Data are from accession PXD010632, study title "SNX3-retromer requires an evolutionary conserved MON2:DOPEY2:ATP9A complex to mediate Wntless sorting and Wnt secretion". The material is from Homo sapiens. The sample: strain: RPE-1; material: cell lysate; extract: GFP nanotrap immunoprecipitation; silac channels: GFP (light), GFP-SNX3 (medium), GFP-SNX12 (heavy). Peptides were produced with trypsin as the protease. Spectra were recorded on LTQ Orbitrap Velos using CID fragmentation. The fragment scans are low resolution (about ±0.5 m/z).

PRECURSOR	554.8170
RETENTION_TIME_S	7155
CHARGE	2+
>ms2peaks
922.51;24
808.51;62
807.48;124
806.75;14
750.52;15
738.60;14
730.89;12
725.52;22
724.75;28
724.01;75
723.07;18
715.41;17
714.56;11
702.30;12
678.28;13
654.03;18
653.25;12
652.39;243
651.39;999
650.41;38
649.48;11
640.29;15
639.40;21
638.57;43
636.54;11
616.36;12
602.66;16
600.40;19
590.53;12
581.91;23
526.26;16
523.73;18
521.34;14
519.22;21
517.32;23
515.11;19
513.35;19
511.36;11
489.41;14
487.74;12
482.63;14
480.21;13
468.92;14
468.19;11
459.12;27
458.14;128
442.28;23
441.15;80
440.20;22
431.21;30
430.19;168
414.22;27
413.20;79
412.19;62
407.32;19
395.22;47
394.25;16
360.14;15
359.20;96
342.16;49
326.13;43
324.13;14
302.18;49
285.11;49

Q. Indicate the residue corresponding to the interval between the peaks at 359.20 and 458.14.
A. The spacing comes out at 98.94. That corresponds to valine (V), residue mass 99.07.

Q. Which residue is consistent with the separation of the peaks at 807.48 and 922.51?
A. That is a gap of 115.03, so it matches aspartate (D) (residue mass 115.03).

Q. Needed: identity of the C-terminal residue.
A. It is arginine (R).

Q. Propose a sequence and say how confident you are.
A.
1. WDGVPFILR[+6.0201], firm

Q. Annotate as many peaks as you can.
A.
b2 302.18
b3 359.20
b3 M+1 360.14
a4 430.19
b4-H2O 440.20
b4-NH3 441.15
b4-NH3 M+1 442.28
b4 458.14
b4 M+1 459.12
y5 651.39
y5 M+1 652.39
y7 807.48
y7 M+1 808.51
y8 922.51